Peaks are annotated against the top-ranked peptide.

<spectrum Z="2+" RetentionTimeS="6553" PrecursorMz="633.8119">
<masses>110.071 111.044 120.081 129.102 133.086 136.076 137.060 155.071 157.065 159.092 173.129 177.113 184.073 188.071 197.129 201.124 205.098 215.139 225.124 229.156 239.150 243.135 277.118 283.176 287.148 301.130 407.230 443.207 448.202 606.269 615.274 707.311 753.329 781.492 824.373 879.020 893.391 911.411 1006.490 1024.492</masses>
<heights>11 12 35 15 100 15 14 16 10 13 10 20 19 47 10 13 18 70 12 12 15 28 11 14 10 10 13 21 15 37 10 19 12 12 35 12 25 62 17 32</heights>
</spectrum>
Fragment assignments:
110.071	imm H
120.081	imm F
136.076	imm Y
159.092	imm W
173.129	internal IS-CO
201.124	internal IS
205.098	y1
215.139	a2
225.124	b2-H2O
243.135	b2
301.130	internal YH
443.207	y3
448.202	internal FYH
606.269	y4
753.329	y5
824.373	y6
893.391	y7-H2O
911.411	y7
1006.490	y8-H2O
1024.492	y8
Proposed peptides:
#1 ELISAFYHTW: secure, 99%
Calculated monoisotopic mass: 1265.6081 Da | Matched intensity: 56% | Bond coverage: 7 of 9 | Taxon: Homo sapiens | Observed mass: 1265.609 Da | Order not shown by the fragments: E1-L2, H8-T9

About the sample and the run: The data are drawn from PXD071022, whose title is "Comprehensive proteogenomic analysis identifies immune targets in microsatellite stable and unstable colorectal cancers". Species: Homo sapiens. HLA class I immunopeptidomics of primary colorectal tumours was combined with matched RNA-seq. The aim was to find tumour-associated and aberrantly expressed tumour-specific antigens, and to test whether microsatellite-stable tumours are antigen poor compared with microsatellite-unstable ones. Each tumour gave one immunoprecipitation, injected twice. Conditions of this sample: material: primary tumor tissue (large intestine); clinical group: colorectal adenocarcinoma; extract: HLA class I peptides (W6/32 immunoprecipitation). Digestion protocol: none (no protease). The measurements were made on Orbitrap Ascend.